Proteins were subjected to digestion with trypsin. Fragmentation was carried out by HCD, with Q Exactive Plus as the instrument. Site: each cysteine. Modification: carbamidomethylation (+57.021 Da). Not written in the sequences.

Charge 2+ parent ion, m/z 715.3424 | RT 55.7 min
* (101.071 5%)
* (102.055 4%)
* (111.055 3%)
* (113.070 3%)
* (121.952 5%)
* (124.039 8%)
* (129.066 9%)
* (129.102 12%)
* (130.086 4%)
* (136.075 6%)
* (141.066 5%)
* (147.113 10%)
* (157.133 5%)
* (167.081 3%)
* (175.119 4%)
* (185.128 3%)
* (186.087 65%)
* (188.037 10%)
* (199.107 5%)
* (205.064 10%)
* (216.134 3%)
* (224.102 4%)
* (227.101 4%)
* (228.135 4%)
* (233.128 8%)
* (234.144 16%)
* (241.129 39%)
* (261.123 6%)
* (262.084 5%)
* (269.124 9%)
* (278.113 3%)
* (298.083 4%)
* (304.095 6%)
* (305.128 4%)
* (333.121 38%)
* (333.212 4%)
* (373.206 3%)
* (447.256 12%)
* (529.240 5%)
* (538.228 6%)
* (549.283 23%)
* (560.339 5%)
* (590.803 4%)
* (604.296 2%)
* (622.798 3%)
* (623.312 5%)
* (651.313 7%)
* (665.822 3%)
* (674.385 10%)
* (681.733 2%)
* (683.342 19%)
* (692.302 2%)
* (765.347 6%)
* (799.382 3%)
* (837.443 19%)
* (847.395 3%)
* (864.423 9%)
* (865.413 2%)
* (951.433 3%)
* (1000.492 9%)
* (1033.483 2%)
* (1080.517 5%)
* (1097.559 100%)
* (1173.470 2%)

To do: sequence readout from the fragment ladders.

Given a precursor m/z of 715.3424 and a charge of 2+, the neutral mass equals 1428.670 Da.

y ions read from the C-terminal end; the starting point is water plus a proton (19.018):
y1 147.113: +128.095 = K
y2 234.144: +87.031 = S
y3 333.212: +99.068 = V
y4 447.256: +114.044 = N
y5 560.339: +113.083 = L/I
y6 674.385: +114.046 = N
y7 837.443: +163.058 = Y
y9 1097.559: +260.116 = perhaps L/I + M(+15.99), or P + Y (order unknown)
End of the y ladder to MH+: 332.12 = a stretch of undetermined residues

b series, reading in from the N-terminus, initial value a proton (1.007):
b? 129.066: +128.059 = perhaps Q, or A + G (order unknown)
b? 186.087: +57.021 = G
b? 333.121: +147.034 = M(+15.99)

Result: [128.059 Da]GM[Oxidation][260.116 Da]YNLNVSK, incomplete where a mass is shown. L stands for leucine or isoleucine, which have the same mass.

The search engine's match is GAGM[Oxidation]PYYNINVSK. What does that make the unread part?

Gap 128.059 -> GA (128.059)
Gap 260.116 -> PY (260.116)
Whole peptide: calculated 1428.671 Da, measured 1428.670.

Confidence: very high, 99%
Peak assignments:
- a2, 101.071
- b2-H2O, 111.055
- b2, 129.066
- y1-H2O, 129.102
- y1-NH3, 130.086
- imm. Y, 136.075
- y1, 147.113
- b3, 186.087
- internal GM[Oxidation], 205.064
- y2-H2O, 216.134
- internal NI, 228.135
- internal PY-CO, 233.128
- y2, 234.144
- internal PY, 261.123
- b4-CH4SO, 269.124
- internal YN, 278.113
- a4, 305.128
- b4, 333.121
- y3, 333.212
- y4, 447.256
- b6-CH4SO, 529.240
- internal PYYN, 538.228
- y9++, 549.283
- y5, 560.339
- y10-CH4SO++, 590.803
- y10++, 622.798
- y11++, 651.313
- y6, 674.385
- parent-CH4SO++, 683.342
- b7-CH4SO, 692.302
- y7, 837.443
- y9, 1097.559